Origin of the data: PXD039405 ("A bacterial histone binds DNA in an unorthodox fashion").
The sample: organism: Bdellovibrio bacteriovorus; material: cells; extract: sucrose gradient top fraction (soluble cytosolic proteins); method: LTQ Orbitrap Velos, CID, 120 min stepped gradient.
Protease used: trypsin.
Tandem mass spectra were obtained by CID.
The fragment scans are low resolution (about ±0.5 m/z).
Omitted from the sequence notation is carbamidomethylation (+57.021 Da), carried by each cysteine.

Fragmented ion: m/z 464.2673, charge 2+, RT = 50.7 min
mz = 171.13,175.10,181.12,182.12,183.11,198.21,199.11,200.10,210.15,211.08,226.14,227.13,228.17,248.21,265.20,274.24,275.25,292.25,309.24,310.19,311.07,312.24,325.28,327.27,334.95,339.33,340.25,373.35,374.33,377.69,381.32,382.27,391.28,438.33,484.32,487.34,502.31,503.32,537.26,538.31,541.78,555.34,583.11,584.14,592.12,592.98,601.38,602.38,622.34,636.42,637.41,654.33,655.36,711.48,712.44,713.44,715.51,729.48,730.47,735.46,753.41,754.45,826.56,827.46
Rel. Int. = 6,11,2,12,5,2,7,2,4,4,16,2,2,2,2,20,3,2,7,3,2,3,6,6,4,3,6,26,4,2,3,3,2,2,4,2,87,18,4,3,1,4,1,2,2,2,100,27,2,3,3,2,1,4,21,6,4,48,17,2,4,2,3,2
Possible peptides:
#1 TPQVEVVR [0.99]
Formula: C40H70N12O13; Theoretical neutral mass: 926.5185 Da; Precursor error: +1.6 ppm; Intensity explained: 81%; Bonds covered: 7 of 7; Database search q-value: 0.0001; Protein match: Outer membrane protein beta-barrel domain-containing protein (B9G79_15900, A0A1Z3NBX9); Residues: 111-118; Taxon: Bdellovibrio bacteriovorus; Observed mass: 926.520 Da
Peak labels: y1 (175.10); y2 (274.24); y3 (373.35); y4 (502.31); y5 (601.38); y6 (729.48); y7 (826.56); b2 (199.11); b3 (327.27); b5 (555.34); b6 (654.33); b7 (753.41); y4-H2O (484.32); y6-H2O (711.48); y6-NH3 (712.44); b2-H2O (181.12); b2-NH3 (182.12); b3-H2O (309.24); b5-H2O (537.26); b6-H2O (636.42); b6-NH3 (637.41); b7-H2O (735.46); a2 (171.13); y3 M+1 (374.33); y4 M+1 (503.32); y5 M+1 (602.38); y6-NH3 M+1 (713.44); y6 M+1 (730.47); b7 M+1 (754.45); y7 M+1 (827.46)